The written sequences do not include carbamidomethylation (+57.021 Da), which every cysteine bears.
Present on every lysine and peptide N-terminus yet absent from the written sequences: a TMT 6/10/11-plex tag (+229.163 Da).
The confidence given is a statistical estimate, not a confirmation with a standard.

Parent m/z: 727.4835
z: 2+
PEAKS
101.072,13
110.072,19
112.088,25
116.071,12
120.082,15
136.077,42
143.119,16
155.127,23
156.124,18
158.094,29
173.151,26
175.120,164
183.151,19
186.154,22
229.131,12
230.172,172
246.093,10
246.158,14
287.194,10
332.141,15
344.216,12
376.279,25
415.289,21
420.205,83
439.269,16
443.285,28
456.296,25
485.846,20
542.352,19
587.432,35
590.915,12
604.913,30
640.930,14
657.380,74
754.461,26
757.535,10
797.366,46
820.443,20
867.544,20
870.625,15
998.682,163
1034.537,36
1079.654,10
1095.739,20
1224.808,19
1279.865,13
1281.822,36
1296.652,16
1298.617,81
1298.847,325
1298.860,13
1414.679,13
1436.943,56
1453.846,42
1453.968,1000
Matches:
1. KLGLQPIAR (prob. 99%)
Mods: only the fixed ones; Mass error: -1.5 ppm; Share of listed intensity explained: 59%; Bond coverage: 8 of 8; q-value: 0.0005; Taxon: Cupriavidus necator; Order not fixed by the main ion series: none
Labelled peaks: 101.072 (immonium Q), 112.088 (immonium R-NH3), 158.094 (y1-NH3), 175.120 (y1), 229.131 (y2-NH3), 230.172 (whole tag), 246.158 (y2), 439.269 (y4-NH3), 456.296 (y4), 587.432 (b1), 604.913 (b7²⁺), 754.461 (y7), 757.535 (b3), 867.544 (y8), 870.625 (b4), 998.682 (b5), 1095.739 (b6), 1279.865 (b8), 1453.968 (prec)

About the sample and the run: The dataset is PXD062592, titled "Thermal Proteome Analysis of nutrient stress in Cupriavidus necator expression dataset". The sample originates from Cupriavidus necator H16. The sample: strain: H16; material: cells. Proteins were proteolysed with trypsin. Spectrometer: Q Exactive. Charge deconvolution was applied to those fragments whose charge was readable.